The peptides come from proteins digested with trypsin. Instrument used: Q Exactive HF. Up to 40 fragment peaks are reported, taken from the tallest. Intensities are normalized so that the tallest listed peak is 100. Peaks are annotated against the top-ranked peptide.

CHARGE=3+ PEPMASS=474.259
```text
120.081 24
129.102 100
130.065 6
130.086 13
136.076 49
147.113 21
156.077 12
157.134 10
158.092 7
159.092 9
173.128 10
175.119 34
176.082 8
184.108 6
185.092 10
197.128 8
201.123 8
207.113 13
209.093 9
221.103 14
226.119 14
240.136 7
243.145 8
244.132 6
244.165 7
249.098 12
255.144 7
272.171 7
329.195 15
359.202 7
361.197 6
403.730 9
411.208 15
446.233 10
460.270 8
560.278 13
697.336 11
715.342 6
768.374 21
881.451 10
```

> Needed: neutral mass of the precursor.
1419.755 Da, i.e. (m/z − 1.00728) × 3.

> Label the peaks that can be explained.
{"y1 +R": 175.119, "y3 +PS": 359.202, "y4 +S": 446.233, "y5 +N": 560.278, "y6 +H": 697.336, "y7 +A": 768.374, "y8 +I": 881.451, "b2 +[Acetyl]-AA": 185.092, "y1-NH3": 158.092}

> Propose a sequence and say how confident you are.
[Acetyl]-AAINKIAHNSPSR
How sure: very high

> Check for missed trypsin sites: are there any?
1, after K5.

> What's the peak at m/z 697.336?
The ion at m/z 697.336 is y6, corresponding to the last 6 residues (HNSPSR), charge 1+.